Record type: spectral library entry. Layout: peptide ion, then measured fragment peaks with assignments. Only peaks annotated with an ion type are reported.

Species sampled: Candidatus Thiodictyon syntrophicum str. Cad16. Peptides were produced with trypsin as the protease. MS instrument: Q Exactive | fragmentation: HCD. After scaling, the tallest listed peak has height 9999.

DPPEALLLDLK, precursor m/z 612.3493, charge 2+
pk 1011.609 9999 = y9
pk 185.092 7447 = a2
pk 785.517 2498 = y7
pk 213.087 2447 = b2
pk 260.197 2387 = y2
pk 411.223 1010 = internal PEAL
pk 506.309 949 = y9²⁺
pk 914.558 937 = y8
pk 298.139 868 = internal PEA
pk 601.391 840 = y5
pk 227.102 540 = internal PE
pk 147.113 499 = y1
How sure: high, 99%

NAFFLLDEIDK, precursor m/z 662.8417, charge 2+
pk 120.081 9999 = imm F
pk 333.156 7040 = b3
pk 992.531 5649 = y8
pk 158.092 5414 = a2
pk 845.460 4655 = y7
pk 732.377 4438 = y6
pk 1139.600 4089 = y9
pk 186.087 3520 = b2
pk 504.267 2890 = y4
pk 619.294 2705 = y5
pk 262.140 2138 = y2
pk 267.149 1810 = internal FF-CO
pk 316.128 1017 = b3-NH3
pk 229.118 1005 = internal LD
pk 358.161 882 = internal LDE
pk 375.225 869 = y3
pk 315.146 845 = b3-H2O
pk 295.144 805 = internal FF
pk 201.124 704 = internal LD-CO
pk 129.102 537 = y1-H2O
pk 147.113 512 = y1
pk 342.204 499 = internal LLD
How sure: high, 99%